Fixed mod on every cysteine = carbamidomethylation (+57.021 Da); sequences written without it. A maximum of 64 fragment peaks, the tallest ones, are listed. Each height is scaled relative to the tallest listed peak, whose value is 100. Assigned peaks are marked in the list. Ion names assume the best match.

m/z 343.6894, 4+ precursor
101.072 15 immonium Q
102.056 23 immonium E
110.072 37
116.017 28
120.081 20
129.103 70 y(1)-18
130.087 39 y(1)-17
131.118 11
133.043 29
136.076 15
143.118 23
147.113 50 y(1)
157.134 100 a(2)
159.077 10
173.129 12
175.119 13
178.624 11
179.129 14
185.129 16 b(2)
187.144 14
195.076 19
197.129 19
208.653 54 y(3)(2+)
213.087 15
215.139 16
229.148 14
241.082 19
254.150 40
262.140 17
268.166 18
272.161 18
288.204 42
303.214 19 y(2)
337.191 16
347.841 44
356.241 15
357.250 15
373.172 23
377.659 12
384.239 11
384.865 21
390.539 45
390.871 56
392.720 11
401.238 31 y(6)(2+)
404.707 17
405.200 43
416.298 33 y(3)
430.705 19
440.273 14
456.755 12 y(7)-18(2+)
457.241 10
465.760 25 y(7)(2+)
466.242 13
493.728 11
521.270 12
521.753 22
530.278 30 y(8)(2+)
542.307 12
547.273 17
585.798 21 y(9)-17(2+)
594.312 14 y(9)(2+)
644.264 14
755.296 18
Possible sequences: {"ALQEENRDLRK": 0.99}
Chemical formula: C56H98N20O20
Matched intensity: 36%
Cleavages seen: 7 of 10
Protein: Coiled-coil domain-containing protein 6 (CCDC6, Q16204)
Residues: 86-96
Neutral mass: 1370.728 Da

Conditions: The sample was taken from Homo sapiens. Recorded for this sample: material: colorectal tissue, microdissected cells (FFPE); clinical group: adenoma. The enzyme used for digestion was trypsin. MS2 fragmentation method: HCD.